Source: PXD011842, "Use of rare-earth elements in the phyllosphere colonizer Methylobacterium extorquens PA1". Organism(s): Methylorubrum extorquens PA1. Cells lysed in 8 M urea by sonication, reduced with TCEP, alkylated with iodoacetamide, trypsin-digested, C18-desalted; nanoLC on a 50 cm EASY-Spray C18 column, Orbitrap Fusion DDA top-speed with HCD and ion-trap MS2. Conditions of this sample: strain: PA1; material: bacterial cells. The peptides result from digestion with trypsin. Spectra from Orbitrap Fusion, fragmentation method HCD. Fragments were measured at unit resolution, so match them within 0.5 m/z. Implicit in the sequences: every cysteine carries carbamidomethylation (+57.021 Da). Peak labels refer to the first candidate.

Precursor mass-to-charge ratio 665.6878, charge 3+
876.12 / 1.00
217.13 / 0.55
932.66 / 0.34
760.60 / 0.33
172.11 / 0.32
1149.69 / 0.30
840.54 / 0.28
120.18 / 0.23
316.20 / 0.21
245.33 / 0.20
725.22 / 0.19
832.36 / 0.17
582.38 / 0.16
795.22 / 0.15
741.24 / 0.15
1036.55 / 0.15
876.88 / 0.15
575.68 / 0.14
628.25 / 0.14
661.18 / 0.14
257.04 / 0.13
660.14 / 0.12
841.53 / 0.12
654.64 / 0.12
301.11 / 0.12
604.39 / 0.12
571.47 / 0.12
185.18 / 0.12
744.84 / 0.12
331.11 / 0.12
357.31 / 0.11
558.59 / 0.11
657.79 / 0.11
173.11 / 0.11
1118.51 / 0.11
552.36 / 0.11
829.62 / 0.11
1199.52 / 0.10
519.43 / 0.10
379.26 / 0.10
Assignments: 552.36 y4+, 1036.55 y8+, 1149.69 y9+, 575.68 y9++, 725.22 y12++, 760.60 y13++, 840.54 y14++, 876.12 y15++, 932.66 y16++, 245.33 b2+, 316.20 b3+, 829.62 b15++, 217.13 a2+
Peptide matches: {"MLACAEAVLQKLDLTYR": "confident"}
Chemical formula: C87H147N23O26S2; Mass error: +4.3 ppm; Bond coverage: 9 of 16; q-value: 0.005; Species: Methylorubrum extorquens; Order taken from the database: E6-V8, Q10-D13, L14-T15, Y16-R17